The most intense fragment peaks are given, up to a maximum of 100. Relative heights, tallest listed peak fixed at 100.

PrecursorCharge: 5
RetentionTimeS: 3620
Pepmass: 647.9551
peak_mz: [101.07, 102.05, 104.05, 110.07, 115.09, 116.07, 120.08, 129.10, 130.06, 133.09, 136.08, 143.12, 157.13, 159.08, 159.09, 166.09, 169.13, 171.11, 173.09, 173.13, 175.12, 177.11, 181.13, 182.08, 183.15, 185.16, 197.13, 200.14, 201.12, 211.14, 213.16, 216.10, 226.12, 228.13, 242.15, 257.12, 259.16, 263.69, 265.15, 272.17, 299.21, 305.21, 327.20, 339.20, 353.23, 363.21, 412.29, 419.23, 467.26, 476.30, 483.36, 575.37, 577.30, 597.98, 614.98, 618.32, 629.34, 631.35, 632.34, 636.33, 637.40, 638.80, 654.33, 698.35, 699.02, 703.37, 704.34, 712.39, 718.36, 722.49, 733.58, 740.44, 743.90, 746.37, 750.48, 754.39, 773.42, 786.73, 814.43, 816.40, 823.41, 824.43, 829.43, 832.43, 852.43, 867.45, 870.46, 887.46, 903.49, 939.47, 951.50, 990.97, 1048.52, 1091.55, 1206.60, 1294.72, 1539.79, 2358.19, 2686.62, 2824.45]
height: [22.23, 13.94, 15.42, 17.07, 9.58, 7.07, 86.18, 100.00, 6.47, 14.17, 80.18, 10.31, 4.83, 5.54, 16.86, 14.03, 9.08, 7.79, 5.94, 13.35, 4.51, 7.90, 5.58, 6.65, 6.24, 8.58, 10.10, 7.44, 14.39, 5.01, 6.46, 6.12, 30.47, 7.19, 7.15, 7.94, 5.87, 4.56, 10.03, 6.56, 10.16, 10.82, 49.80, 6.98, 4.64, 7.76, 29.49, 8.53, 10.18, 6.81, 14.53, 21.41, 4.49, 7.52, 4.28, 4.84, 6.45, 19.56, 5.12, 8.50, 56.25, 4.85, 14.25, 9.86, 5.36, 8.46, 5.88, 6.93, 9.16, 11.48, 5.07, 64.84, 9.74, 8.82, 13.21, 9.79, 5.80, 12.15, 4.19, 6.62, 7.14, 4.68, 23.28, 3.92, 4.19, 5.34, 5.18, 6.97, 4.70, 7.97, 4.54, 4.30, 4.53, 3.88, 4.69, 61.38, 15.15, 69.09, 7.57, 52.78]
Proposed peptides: {"IKAVPQLQGYLRSQFSLTNGMYPHKLVF": "90%"}
Modified residues: none; Molecular formula: C151H235N39O38S; Intensity explained: 45%; Backbone bonds with an ion: 9 of 27; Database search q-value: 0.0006; Source protein: Large ribosomal subunit protein eL6 (Rpl6, P47911); Position in protein: 269-296; Organism: Mus musculus
What each peak is: imm Q (101.07) | imm M (104.05) | imm H (110.07) | imm F (120.08) | imm Y (136.08) | y1 (166.09) | y2 (265.15) | internal KAV (299.21) | internal PQL (339.20) | internal PHK (363.21) | b4 (412.29) | internal PQLQ (467.26) | internal PHKL (476.30) | internal PHKLV (575.37) | b6 (637.40) | a7 (722.49) | y6 (740.44) | b7 (750.48) | y20(3+) (786.73) | y21(3+) (829.43) | y7 (903.49) | y9 (1091.55) | y20 (2358.19) | y24 (2824.45)

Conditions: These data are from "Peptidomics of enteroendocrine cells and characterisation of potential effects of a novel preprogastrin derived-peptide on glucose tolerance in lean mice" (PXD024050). In terms of species, the sample is from Mus musculus. FACS-sorted cells or tissue homogenised in 6 M guanidine HCl, 80% acetonitrile precipitation, HLB µElution SPE, reduction and alkylation; nano-flow LC-MS/MS on Q Exactive Plus, data-dependent acquisition, PEAKS identification. The protease used was trypsin.